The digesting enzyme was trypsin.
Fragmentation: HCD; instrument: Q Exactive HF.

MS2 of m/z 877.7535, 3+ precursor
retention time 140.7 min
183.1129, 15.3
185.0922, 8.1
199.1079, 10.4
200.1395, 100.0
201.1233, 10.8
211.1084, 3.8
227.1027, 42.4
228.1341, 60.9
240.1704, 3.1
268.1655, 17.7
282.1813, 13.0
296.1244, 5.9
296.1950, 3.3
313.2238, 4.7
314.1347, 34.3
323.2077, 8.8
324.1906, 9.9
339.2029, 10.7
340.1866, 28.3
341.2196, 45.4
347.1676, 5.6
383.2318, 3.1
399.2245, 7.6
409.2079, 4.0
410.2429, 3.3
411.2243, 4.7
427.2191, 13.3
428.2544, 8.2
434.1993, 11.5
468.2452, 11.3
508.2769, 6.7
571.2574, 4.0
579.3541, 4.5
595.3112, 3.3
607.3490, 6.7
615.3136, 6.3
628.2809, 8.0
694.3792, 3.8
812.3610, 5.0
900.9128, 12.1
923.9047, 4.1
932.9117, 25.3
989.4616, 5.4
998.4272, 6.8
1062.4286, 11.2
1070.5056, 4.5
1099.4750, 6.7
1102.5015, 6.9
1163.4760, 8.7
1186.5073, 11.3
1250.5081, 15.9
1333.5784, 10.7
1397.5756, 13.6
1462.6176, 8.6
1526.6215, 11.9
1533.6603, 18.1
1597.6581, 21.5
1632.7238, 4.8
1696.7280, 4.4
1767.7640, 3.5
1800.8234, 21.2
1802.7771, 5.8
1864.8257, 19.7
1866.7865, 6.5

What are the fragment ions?
200.1395 a2, 228.1341 b2, 341.2196 b3, 227.1027 internal PE, 314.1347 internal SPE, 340.1866 internal PEL, 932.9117 y18^2+, 1597.6581 y15, 1800.8234 y18-CH4SO, 1864.8257 y18, 1533.6603 y15-CH4SO, 268.1655 internal PAV, 1250.5081 y12, 183.1129 internal LS-H2O, 1397.5756 y13, 427.2191 internal LSPE, 282.1813 internal LPA, 900.9128 y18-CH4SO^2+, 1526.6215 y14, 434.1993 y4, 468.2452 internal PAVAE, 1186.5073 y12-CH4SO, 1062.4286 y10, 201.1233 internal LS, 1333.5784 y13-CH4SO, 339.2029 internal PAVA, 199.1079 internal PE-CO, 324.1906 b3-NH3, 323.2077 b3-H2O, 1163.4760 y11, 1462.6176 y14-CH4SO, 428.2544 b4, 185.0922 internal SP, 628.2809 y6, 1102.5015 y21^2+, 998.4272 y10-CH4SO, 607.3490 internal PELPAV, 508.2769 b5-NH3, 1099.4750 y11-CH4SO, 615.3136 internal PAVAEF, 296.1244 internal SPE-H2O, 347.1676 y3, 989.4616 y19^2+, 812.3610 y8-CH4SO, 1632.7238 y16-CH4SO, 313.2238 a3, 411.2243 b4-NH3, 1070.5056 y21-CH4SO^2+, 1696.7280 y16, 923.9047 y18-H2O^2+, 571.2574 y5, 211.1084 b2-NH3, 1767.7640 y17, 410.2429 b4-H2O

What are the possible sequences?
NLLSPELPAVAEFSTGETM[Oxidation]GHSGDR
Match probability: 99%
Competing matches: none

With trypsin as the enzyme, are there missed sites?
The peptide contains none.